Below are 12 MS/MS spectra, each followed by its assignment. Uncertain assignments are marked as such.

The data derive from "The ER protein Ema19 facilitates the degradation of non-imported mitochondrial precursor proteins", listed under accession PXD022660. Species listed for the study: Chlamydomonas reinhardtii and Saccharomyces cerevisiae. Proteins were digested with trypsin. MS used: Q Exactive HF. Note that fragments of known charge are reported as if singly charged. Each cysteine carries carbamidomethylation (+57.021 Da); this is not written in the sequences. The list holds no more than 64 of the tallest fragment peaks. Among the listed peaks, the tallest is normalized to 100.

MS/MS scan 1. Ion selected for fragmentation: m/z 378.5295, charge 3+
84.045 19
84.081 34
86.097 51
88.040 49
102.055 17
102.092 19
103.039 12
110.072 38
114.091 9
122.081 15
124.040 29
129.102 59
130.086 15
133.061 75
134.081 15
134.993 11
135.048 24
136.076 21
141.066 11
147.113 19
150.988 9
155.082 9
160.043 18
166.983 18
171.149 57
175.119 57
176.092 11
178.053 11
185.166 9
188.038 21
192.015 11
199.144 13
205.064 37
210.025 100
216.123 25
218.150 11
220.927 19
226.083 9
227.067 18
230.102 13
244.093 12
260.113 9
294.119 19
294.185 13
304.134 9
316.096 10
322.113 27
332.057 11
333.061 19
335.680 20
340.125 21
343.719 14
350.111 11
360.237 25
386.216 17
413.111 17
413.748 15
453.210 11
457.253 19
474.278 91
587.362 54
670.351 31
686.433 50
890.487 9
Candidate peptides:
1) DQGM[+15.9949]VINGKR	confident
Precursor error: +0.7 ppm | Residues whose order the peaks leave open: D1-Q2, G3-M4, G8-K9
Fragment matches: imm. Q-NH3 = 84.045, imm. K-NH3 = 84.081, imm. L/I = 86.097, a1+ = 88.040, y1+ = 175.119, b2-H2O+ = 226.083, b2-NH3+ = 227.067, b2+ = 244.093, y5++ = 294.185, int(GM[+15.9949]V) = 304.134, y6++ = 343.719, y3+ = 360.237, y4-NH3+ = 457.253, y4+ = 474.278, y5+ = 587.362, y6+ = 686.433, y8+ = 890.487

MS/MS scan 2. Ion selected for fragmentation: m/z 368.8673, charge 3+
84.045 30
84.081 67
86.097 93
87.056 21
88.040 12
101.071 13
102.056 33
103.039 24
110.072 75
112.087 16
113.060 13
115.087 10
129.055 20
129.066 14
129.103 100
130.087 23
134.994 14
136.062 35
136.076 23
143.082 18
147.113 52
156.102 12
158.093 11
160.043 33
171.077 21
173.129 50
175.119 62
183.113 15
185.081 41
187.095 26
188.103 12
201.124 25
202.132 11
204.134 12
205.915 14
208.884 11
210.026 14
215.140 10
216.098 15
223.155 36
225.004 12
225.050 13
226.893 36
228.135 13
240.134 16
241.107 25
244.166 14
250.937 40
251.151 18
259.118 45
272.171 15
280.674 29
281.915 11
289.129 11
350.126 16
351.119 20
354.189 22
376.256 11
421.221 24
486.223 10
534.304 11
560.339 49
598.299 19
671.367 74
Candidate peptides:
1) NTSLEPSTKK	probable
Precursor error: -2.0 ppm | Residues whose order the peaks leave open: N1-T2, S3-E5, P6-S7, T8-K9
Fragment matches: imm. E-H2O = 84.045, imm. K-NH3 = 84.081, imm. L/I = 86.097, a1+ = 87.056, imm. E = 102.056, y1-H2O+ = 129.103, y1-NH3+ = 130.087, y1+ = 147.113, a2+ = 188.103, b2+ = 216.098, y5++ = 280.674, y3+ = 376.256, y5+ = 560.339, y6-H2O+ = 671.367

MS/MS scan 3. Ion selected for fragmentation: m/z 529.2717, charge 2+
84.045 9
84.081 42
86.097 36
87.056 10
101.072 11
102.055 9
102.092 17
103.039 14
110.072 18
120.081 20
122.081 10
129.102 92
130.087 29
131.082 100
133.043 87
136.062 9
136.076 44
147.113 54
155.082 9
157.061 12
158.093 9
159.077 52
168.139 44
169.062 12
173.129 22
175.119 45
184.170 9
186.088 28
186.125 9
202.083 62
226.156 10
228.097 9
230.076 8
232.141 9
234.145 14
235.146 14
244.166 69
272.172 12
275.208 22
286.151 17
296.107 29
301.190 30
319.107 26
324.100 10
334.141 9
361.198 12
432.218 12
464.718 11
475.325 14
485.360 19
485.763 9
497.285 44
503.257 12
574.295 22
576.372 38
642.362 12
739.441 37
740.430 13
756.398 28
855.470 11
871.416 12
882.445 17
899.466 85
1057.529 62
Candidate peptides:
1) SACYTSLKK	confident
Precursor error: +1.4 ppm | Residues whose order the peaks leave open: S1-A2, S6-L7
Fragment matches: imm. K-NH3 = 84.081, imm. L/I = 86.097, y1-H2O+ = 129.102, y1-NH3+ = 130.087, a2+ = 131.082, imm. C(cam) = 133.043, imm. Y = 136.076, y1+ = 147.113, b2+ = 159.077, y2+ = 275.208, b3+ = 319.107, y4+ = 475.325, y5+ = 576.372, y6+ = 739.441, y7-NH3+ = 882.445, y7+ = 899.466, prec+ = 1057.529

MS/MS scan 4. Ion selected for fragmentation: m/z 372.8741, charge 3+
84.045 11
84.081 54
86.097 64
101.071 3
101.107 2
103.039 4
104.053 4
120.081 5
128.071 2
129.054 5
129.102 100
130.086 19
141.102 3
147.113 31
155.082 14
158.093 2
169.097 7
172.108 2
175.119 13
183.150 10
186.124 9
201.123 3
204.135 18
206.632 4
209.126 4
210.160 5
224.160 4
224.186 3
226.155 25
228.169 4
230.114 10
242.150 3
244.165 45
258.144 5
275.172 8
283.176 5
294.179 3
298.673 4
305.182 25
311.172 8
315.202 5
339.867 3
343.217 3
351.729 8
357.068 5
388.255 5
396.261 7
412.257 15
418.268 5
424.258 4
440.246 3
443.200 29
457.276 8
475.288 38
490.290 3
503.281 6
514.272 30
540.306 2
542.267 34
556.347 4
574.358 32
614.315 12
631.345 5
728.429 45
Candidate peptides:
1) KVTQM[+15.9949]TPAPK	confident
Precursor error: -0.4 ppm | Residues whose order the peaks leave open: K1-V2, T3-Q4, M5-T6
Fragment matches: imm. Q-NH3 = 84.045, imm. K-NH3 = 84.081, imm. Q = 101.071, a1+ = 101.107, imm. M = 104.053, y1-H2O+ = 129.102, y1-NH3+ = 130.086, y1+ = 147.113, y4++ = 206.632, b2-H2O+ = 210.160, y2-H2O+ = 226.155, b2+ = 228.169, y2+ = 244.165, y3+ = 315.202, y4+ = 412.257, b4-NH3+ = 440.246, b4+ = 457.276

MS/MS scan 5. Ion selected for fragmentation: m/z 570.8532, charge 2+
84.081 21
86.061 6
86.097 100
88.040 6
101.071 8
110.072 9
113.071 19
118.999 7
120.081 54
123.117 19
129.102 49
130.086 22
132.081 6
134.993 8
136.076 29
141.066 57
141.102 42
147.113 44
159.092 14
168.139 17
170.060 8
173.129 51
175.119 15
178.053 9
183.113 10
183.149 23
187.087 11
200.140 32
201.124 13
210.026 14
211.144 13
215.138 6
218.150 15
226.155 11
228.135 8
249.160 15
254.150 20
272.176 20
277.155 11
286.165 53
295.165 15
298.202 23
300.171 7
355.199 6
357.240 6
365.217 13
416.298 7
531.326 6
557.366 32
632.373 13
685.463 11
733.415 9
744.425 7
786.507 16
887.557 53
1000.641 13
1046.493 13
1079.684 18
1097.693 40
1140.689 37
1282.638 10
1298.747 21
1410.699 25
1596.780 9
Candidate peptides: unassigned

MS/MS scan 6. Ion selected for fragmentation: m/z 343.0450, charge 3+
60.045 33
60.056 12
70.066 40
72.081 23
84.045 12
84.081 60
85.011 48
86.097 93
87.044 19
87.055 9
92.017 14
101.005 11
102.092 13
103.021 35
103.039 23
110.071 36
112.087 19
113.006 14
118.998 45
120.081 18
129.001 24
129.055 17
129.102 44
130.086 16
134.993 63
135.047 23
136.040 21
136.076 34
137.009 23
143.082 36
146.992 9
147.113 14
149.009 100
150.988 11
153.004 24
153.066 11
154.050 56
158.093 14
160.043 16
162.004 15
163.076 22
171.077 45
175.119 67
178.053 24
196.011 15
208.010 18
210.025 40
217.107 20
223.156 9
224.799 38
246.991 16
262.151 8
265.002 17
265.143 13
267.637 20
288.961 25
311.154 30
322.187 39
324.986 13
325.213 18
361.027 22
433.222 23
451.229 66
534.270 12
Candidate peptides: no reliable match

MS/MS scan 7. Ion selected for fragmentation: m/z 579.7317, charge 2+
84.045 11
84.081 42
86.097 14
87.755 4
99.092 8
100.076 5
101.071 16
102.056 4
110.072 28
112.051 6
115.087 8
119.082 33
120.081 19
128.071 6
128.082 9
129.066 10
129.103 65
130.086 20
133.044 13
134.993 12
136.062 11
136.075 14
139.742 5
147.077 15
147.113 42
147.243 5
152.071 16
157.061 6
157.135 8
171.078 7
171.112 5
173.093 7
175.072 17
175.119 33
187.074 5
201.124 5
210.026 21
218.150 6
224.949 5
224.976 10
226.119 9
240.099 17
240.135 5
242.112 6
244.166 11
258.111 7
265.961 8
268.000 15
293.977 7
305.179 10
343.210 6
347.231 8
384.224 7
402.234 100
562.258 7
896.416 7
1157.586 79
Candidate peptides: unknown

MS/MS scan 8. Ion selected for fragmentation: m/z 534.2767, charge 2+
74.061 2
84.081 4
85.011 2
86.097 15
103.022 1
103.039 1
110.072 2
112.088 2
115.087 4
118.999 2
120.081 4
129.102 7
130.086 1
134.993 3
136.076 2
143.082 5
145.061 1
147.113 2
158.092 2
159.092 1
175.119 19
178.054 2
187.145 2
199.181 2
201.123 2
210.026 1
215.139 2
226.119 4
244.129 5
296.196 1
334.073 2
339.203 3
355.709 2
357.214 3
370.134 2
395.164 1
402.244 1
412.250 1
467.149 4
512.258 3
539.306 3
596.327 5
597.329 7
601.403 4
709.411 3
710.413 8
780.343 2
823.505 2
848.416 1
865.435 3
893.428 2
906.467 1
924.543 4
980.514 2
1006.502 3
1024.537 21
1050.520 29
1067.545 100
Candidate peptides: unassigned

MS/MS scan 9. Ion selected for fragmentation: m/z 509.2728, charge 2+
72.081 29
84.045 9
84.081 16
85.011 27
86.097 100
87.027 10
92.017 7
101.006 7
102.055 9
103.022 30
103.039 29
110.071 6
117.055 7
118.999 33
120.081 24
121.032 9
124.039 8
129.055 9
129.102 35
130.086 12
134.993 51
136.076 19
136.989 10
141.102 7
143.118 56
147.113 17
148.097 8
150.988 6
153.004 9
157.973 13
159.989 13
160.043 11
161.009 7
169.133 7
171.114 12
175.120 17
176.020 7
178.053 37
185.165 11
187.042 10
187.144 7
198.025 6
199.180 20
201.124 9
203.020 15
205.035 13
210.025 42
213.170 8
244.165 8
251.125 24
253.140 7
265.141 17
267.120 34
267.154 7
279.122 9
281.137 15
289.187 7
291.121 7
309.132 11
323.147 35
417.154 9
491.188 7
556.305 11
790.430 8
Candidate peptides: none found

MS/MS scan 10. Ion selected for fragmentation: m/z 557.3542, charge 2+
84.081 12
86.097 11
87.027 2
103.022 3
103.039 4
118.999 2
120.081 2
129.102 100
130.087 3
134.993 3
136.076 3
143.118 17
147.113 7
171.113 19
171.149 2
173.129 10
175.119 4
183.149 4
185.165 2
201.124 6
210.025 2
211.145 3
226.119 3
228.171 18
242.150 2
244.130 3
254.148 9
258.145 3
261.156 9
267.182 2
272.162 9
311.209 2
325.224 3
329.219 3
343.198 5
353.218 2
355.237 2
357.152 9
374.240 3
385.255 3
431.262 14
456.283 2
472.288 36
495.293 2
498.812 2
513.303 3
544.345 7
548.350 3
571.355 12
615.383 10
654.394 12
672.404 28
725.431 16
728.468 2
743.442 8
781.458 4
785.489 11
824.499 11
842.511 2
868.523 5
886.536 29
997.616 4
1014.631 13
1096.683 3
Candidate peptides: unidentified

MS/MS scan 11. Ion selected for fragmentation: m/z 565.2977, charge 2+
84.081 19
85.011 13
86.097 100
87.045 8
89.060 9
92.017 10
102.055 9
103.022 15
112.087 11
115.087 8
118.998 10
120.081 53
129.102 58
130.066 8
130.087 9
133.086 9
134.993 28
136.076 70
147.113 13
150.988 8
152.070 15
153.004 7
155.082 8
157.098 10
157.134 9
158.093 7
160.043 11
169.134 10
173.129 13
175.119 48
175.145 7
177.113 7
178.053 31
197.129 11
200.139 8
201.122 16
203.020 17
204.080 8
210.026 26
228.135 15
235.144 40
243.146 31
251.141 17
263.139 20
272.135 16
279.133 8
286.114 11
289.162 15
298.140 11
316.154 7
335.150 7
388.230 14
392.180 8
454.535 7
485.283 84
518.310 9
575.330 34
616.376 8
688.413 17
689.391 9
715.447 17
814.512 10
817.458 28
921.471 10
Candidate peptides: unassigned

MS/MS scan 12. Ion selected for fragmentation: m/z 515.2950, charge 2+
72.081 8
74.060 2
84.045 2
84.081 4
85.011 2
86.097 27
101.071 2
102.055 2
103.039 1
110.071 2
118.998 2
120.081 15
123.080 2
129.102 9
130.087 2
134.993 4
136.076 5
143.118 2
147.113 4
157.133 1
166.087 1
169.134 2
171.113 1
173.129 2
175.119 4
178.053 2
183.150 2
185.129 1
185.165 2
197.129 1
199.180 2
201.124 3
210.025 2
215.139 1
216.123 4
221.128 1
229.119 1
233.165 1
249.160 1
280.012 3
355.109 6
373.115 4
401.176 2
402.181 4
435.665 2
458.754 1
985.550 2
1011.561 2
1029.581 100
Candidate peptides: no confident match